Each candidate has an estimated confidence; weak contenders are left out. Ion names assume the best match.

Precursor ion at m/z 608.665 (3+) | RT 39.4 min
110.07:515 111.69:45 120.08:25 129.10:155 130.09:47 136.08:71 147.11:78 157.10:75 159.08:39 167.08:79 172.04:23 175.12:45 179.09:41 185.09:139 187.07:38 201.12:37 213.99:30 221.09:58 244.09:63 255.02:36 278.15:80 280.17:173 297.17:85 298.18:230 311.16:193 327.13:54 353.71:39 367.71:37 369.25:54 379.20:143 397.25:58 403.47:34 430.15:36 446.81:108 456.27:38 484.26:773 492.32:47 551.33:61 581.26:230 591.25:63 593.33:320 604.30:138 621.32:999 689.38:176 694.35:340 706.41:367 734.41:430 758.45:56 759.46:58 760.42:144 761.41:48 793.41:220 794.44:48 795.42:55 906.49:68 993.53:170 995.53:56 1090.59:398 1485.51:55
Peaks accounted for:
* 147.11 = y1
* 278.15 = y2
* 379.20 = y3
* 581.26 = y5
* 694.35 = y6
* 793.41 = y7
* 906.49 = y8
* 993.53 = y9
* 1090.59 = y10
* 484.26 = b4
* 621.32 = b5
* 311.16 = b5^2+
* 734.41 = b6
* 367.71 = b6^2+
* 129.10 = y1-H2O
* 130.09 = y1-NH3
* 593.33 = y11-H2O^2+
* 604.30 = b5-NH3
* 456.27 = a4
* 706.41 = a6
* 157.10 = internal PS-CO
* 167.08 = internal PS-H2O
* 185.09 = internal PS
* 201.12 = internal SL
* 280.17 = internal LPS-H2O
* 298.18 = internal LPS
* 397.25 = internal PSLV
* 110.07 = imm(H)
Possible identities:
#1 RNVNHLPSLVLSDTMK: 99%
Modified residues: none | Molecular formula: C78H134N24O24S | Calculated monoisotopic mass: 1822.9724 Da | Matched intensity: 78% | Bond coverage: 11 of 15 | Protein: Coiled-coil domain-containing protein 117 (CCDC117, Q8IWD4) | Protein positions: 167-182 | Observed mass: 1822.973 Da

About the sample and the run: Source organism: Homo sapiens. MS/MS fragmentation: HCD.